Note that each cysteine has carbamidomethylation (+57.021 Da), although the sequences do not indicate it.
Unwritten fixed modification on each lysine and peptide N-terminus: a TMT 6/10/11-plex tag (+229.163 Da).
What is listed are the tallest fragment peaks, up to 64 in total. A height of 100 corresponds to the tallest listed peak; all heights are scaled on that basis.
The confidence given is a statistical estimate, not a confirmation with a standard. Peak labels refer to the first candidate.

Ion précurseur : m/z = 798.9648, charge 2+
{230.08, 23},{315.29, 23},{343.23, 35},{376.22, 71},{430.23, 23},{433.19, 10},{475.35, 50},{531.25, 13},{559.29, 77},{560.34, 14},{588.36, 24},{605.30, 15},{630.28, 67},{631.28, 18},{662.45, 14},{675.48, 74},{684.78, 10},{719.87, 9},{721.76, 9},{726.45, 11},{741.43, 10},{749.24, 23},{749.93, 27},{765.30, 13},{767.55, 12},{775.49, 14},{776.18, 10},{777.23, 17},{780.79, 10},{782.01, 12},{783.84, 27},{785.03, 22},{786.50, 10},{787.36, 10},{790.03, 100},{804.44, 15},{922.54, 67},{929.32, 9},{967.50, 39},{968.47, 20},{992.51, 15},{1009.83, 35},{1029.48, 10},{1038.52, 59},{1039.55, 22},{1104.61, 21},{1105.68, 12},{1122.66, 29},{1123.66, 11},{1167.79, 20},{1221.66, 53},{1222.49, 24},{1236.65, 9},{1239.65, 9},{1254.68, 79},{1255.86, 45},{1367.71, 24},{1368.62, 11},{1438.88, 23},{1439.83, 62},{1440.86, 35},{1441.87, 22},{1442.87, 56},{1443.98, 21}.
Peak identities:
790.03	precursor-H2O^2+
1254.68	y9
559.29	b3
675.48	y4
376.22	y1
630.28	b4
922.54	b6
1038.52	y7
1221.66	b9
475.35	y2
1255.86	y9 13C
967.50	y6
343.23	b1
1122.66	b8
588.36	y3
1222.49	b9 13C
315.29	a1
430.23	b2
1039.55	y7 13C
1104.61	b8-H2O
968.47	y6 13C
631.28	b4 13C
804.44	y5
560.34	b3 13C
775.49	b5-H2O
531.25	a3
1105.68	b8-H2O 13C
1123.66	b8 13C
786.50	y5-H2O
1236.65	y9-H2O
Best candidate: ISEAYESLVK
Confidence: 0.99
Mods: only the fixed ones | Formula: C67[13C]8H123N13[15N]2O22 | Theoretical neutral mass: 1595.9176 Da | Precursor error: -1.6 ppm | Matched intensity: 64% | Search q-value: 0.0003 | Source protein: Angiomotin-like protein 1 (AMOTL1, Q8IY63) | Position in protein: 479-488 | Residues whose order the peaks leave open: none

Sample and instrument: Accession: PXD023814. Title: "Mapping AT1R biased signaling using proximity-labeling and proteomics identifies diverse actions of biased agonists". Source organism: Homo sapiens. Sample details: material: cells (streptavidin-enriched proximity-labeled proteins); genotype: doxycycline-inducible AT1R-APEX overexpression; extract: biotin-streptavidin enrichment; method: TMT multiplexed labeling, Orbitrap. Proteins were subjected to digestion with trypsin. Frag. method: CID. Fragment tolerance: 0.5 m/z.